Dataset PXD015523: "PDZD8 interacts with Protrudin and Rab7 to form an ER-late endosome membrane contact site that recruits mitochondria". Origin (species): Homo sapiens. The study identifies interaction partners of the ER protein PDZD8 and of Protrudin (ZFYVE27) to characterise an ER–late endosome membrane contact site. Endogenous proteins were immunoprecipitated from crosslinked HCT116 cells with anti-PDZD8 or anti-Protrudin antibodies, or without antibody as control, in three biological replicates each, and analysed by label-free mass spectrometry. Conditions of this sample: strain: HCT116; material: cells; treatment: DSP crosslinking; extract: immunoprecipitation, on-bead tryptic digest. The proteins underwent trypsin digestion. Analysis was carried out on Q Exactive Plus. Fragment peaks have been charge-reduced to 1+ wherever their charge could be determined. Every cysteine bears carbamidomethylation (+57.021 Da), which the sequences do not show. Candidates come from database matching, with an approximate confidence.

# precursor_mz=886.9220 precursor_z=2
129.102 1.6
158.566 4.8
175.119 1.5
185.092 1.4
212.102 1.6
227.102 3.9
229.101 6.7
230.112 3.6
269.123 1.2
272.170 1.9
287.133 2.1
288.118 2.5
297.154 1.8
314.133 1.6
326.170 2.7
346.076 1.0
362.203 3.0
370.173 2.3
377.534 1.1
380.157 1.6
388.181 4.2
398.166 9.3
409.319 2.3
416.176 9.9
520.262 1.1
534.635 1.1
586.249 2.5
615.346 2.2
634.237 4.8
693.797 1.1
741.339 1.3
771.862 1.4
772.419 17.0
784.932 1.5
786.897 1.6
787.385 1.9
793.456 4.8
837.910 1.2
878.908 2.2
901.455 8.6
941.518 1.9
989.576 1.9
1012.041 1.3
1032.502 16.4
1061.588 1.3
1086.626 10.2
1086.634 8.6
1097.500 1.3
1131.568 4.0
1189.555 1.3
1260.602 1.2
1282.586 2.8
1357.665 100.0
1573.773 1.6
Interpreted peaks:
129.102 → y1-18
212.102 → b3-18
227.102 → int EP
230.112 → b3
269.123 → b4-18
287.133 → b4
288.118 → int TGE
326.170 → int PEV
362.203 → y4
388.181 → a5
398.166 → b5-18
416.176 → b5
586.249 → int PEVME
741.339 → b8
772.419 → y8
901.455 → y9
1032.502 → y10
1131.568 → y11
1260.602 → y12
1282.586 → b13
1357.665 → y13
Candidates, best first:
- GATGEPEVMEPALEGTGK: 99%
Modifications: none
Elemental formula: C74H121N19O29S
Calculated monoisotopic mass: 1771.8298 Da
Bond coverage: 10 of 17
Residues whose order the peaks leave open: G1-T3, P11-L13, G15-K18